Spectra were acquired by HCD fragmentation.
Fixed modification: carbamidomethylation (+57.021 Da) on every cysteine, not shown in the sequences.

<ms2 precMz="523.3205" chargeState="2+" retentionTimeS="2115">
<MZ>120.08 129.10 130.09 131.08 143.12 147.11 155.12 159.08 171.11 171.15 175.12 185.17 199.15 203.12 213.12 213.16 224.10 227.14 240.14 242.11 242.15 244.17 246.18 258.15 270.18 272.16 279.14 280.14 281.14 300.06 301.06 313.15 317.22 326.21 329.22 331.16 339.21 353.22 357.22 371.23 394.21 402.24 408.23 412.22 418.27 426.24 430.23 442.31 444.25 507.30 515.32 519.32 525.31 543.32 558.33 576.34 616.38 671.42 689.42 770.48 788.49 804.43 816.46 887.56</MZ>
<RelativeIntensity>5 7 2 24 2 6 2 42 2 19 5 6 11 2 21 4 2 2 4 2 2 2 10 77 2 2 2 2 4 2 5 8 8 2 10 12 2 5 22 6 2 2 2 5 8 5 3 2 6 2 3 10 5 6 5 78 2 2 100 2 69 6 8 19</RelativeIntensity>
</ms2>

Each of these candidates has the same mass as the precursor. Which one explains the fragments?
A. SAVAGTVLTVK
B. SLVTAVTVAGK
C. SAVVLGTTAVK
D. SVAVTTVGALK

Answer: C

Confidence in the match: firm
Assigned peaks: {"y1": 147.11, "y2": 246.18, "y3": 317.22, "y4": 418.27, "y5": 519.32, "y6": 576.34, "y7": 689.42, "y8": 788.49, "y9": 887.56, "b2": 159.08, "b3": 258.15, "b4": 357.22, "y1-H2O": 129.10, "y1-NH3": 130.09, "y6-H2O": 558.33, "y7-H2O": 671.42, "y8-H2O": 770.48, "b3-H2O": 240.14, "b4-H2O": 339.21, "a2": 131.08, "a4": 329.22, "int(AV-CO)": 143.12, "int(AV)": 171.11, "int(VV-CO)": 171.15, "int(VL-CO)": 185.17, "int(VV)": 199.15, "int(VL)": 213.16, "int(AVV)": 270.18, "int(LGT)": 272.16, "int(GTTA)": 331.16, "int(VLGT)": 371.23}